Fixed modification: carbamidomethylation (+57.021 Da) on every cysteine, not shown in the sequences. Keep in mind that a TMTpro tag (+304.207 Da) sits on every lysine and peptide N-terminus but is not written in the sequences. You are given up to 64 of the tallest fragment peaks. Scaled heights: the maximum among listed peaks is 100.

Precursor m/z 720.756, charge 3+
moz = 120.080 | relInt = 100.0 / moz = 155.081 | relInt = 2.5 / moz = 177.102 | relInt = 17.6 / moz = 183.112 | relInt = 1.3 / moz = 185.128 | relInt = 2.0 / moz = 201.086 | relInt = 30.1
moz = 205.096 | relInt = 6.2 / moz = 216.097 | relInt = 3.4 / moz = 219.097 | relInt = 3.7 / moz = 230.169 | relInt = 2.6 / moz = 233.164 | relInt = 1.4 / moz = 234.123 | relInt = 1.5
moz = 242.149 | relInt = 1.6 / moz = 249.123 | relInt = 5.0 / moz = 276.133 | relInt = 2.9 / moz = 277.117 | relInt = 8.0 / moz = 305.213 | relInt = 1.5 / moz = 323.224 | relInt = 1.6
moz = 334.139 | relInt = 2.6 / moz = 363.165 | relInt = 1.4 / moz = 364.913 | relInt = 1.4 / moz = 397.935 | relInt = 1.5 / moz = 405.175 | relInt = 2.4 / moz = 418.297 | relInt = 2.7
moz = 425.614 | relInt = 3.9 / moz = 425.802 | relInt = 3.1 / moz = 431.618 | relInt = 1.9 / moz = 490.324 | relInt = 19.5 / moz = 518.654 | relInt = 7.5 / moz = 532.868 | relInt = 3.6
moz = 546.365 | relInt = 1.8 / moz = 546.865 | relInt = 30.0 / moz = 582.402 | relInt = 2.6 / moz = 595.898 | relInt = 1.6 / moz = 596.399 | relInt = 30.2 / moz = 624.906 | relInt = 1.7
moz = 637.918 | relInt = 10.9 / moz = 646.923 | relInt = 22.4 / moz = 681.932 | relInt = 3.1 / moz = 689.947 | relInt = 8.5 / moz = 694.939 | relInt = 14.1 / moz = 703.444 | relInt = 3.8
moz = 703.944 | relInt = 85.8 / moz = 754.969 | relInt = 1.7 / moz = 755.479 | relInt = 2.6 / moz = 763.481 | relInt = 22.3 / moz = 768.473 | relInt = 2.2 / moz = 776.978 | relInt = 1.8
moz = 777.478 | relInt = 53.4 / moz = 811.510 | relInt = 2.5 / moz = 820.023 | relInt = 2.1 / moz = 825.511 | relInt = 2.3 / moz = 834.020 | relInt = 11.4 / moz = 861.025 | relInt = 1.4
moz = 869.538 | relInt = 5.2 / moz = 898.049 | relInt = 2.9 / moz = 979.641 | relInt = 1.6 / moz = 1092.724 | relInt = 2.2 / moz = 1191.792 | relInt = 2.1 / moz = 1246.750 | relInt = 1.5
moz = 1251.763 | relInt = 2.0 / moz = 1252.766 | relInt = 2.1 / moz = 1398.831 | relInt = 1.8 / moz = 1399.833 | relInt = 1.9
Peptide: LKEIVTNFLAGFEA
Estimated confidence: 99%
Formula: C89[13C]14H164N18[15N]4O27 | Calculated mass: 2159.2487 Da | Share of listed intensity explained: 84% | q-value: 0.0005 | Organism: Homo sapiens | Measured neutral mass: 2159.246 Da | Residues the ladder does not order: E13-A14
Annotated peaks:
moz = 120.080 | relInt = 100.0 | id = imm. F / moz = 155.081 | relInt = 2.5 | id = ? / moz = 177.102 | relInt = 17.6 | id = internal-GF-CO / moz = 183.112 | relInt = 1.3 | id = ? / moz = 185.128 | relInt = 2.0 | id = internal-LA / moz = 201.086 | relInt = 30.1 | id = y2-H2O
moz = 205.096 | relInt = 6.2 | id = internal-GF / moz = 216.097 | relInt = 3.4 | id = internal-TN / moz = 219.097 | relInt = 3.7 | id = y2 / moz = 230.169 | relInt = 2.6 | id = ? / moz = 233.164 | relInt = 1.4 | id = ? / moz = 234.123 | relInt = 1.5 | id = ?
moz = 242.149 | relInt = 1.6 | id = internal-LAG / moz = 249.123 | relInt = 5.0 | id = internal-FE-CO / moz = 276.133 | relInt = 2.9 | id = internal-AGF / moz = 277.117 | relInt = 8.0 | id = internal-FE / moz = 305.213 | relInt = 1.5 | id = cleaved tag / moz = 323.224 | relInt = 1.6 | id = ?
moz = 334.139 | relInt = 2.6 | id = internal-GFE / moz = 363.165 | relInt = 1.4 | id = internal-TNF / moz = 364.913 | relInt = 1.4 | id = ? / moz = 397.935 | relInt = 1.5 | id = ? / moz = 405.175 | relInt = 2.4 | id = y4-H2O / moz = 418.297 | relInt = 2.7 | id = b1
moz = 425.614 | relInt = 3.9 | id = ? / moz = 425.802 | relInt = 3.1 | id = b2²⁺ / moz = 431.618 | relInt = 1.9 | id = ? / moz = 490.324 | relInt = 19.5 | id = b3²⁺ / moz = 518.654 | relInt = 7.5 | id = ? / moz = 532.868 | relInt = 3.6 | id = ?
moz = 546.365 | relInt = 1.8 | id = ? / moz = 546.865 | relInt = 30.0 | id = b4²⁺ / moz = 582.402 | relInt = 2.6 | id = ? / moz = 595.898 | relInt = 1.6 | id = ? / moz = 596.399 | relInt = 30.2 | id = b5²⁺ / moz = 624.906 | relInt = 1.7 | id = ?
moz = 637.918 | relInt = 10.9 | id = b6-H2O²⁺ / moz = 646.923 | relInt = 22.4 | id = b6²⁺ / moz = 681.932 | relInt = 3.1 | id = ? / moz = 689.947 | relInt = 8.5 | id = ? / moz = 694.939 | relInt = 14.1 | id = b7-H2O²⁺ / moz = 703.444 | relInt = 3.8 | id = ?
moz = 703.944 | relInt = 85.8 | id = b7²⁺ / moz = 754.969 | relInt = 1.7 | id = ? / moz = 755.479 | relInt = 2.6 | id = ? / moz = 763.481 | relInt = 22.3 | id = ? / moz = 768.473 | relInt = 2.2 | id = b8-H2O²⁺ / moz = 776.978 | relInt = 1.8 | id = ?
moz = 777.478 | relInt = 53.4 | id = b8²⁺ / moz = 811.510 | relInt = 2.5 | id = ? / moz = 820.023 | relInt = 2.1 | id = ? / moz = 825.511 | relInt = 2.3 | id = b9-NH3²⁺ / moz = 834.020 | relInt = 11.4 | id = b9²⁺ / moz = 861.025 | relInt = 1.4 | id = b10-NH3²⁺
moz = 869.538 | relInt = 5.2 | id = b10²⁺ / moz = 898.049 | relInt = 2.9 | id = b11²⁺ / moz = 979.641 | relInt = 1.6 | id = b3 / moz = 1092.724 | relInt = 2.2 | id = b4 / moz = 1191.792 | relInt = 2.1 | id = b5 / moz = 1246.750 | relInt = 1.5 | id = ?
moz = 1251.763 | relInt = 2.0 | id = ? / moz = 1252.766 | relInt = 2.1 | id = ? / moz = 1398.831 | relInt = 1.8 | id = ? / moz = 1399.833 | relInt = 1.9 | id = ?

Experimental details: Species: Homo sapiens. Digested with trypsin. Instrument and fragmentation method: Orbitrap Exploris 480, HCD.